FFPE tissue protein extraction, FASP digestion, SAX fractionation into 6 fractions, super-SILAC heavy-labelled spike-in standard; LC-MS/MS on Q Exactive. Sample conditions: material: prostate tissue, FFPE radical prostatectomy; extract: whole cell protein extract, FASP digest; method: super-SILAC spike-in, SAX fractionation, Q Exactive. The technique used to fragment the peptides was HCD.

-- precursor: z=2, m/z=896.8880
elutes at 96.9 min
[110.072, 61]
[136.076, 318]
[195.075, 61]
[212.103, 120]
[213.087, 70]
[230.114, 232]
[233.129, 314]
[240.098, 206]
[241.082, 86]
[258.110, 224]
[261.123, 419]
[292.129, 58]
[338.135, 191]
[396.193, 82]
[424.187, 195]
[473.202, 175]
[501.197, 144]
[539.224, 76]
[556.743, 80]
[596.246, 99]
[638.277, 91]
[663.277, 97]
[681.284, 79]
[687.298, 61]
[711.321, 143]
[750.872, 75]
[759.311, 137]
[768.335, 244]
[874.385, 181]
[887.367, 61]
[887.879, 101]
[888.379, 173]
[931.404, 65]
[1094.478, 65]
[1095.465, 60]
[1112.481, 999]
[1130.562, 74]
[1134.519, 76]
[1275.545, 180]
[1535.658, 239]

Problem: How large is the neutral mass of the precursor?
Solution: The calculation (m/z − 1.00728) × 2 returns 1791.761 Da.

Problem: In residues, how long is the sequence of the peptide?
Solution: The peptide is 14 residues long.

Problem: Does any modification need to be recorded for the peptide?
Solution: No modifications to list.

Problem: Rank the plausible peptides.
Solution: QEPYYPQQYGHYGY (prob. 99%)

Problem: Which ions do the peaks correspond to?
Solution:
110.072 → immonium H
136.076 → immonium Y
230.114 → a2
233.129 → internal PY-CO
240.098 → b2-H2O
241.082 → b2-NH3
258.110 → b2
261.123 → internal PY
292.129 → internal QY
338.135 → b3-NH3
424.187 → internal PYY
501.197 → b4-NH3
539.224 → y4
556.743 → y9 2+
596.246 → y5
638.277 → y10 2+
663.277 → b5-H2O
681.284 → b5
687.298 → b11-H2O 2+
711.321 → internal PQQYGH
759.311 → y6
768.335 → y12 2+
887.367 → y7
887.879 → p-H2O 2+
888.379 → p-NH3 2+
1112.481 → y9
1275.545 → y10
1535.658 → y12

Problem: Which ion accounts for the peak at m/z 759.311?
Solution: m/z 759.311: y6, the last 6 residues (YGHYGY), charge 1+.